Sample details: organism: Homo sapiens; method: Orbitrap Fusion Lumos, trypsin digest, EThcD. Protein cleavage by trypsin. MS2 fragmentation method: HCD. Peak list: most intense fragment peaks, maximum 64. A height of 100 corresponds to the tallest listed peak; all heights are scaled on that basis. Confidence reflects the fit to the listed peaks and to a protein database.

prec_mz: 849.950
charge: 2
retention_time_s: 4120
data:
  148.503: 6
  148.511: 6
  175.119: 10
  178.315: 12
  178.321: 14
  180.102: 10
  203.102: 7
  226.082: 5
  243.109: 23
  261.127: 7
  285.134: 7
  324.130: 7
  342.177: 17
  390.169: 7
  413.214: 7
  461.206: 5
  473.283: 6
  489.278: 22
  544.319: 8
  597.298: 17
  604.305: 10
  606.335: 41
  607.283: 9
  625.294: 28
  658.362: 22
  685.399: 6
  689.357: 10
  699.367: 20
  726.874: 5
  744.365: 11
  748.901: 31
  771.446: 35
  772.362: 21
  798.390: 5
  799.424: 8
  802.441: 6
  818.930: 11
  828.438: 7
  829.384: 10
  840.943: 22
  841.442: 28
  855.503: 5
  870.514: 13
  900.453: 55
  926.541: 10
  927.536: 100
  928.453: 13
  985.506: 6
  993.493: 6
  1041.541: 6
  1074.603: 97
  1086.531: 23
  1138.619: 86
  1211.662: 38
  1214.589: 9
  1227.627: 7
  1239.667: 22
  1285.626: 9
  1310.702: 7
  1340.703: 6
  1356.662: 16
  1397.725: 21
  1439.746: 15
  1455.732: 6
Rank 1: TTVGEHFGVINAANLR
Est. probability: 99%
Calculated monoisotopic mass: 1697.8849 Da
Share of listed intensity explained: 62%
Bond coverage: 13 of 15
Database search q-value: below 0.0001
Precursor neutral mass: 1697.885 Da
Residues the ladder does not order: A13-L15
Fragment annotation: {"y1": 175.119, "y4": 473.283, "y5": 544.319, "y6": 658.362, "y7": 771.446, "y8": 870.514, "y9": 927.536, "y10": 1074.603, "y11": 1211.662, "y11(2+)": 606.335, "y12": 1340.703, "y13": 1397.725, "y13(2+)": 699.367, "y14(2+)": 748.901, "y15(2+)": 799.424, "b2": 203.102, "b6": 625.294, "b7": 772.362, "b8": 829.384, "b9": 928.453, "b10": 1041.541, "b6-H2O": 607.283, "a6": 597.298, "a7": 744.365, "a9": 900.453, "parent-H2O(2+)": 840.943, "parent-NH3(2+)": 841.442, "internal HF": 285.134, "internal GEH": 324.130}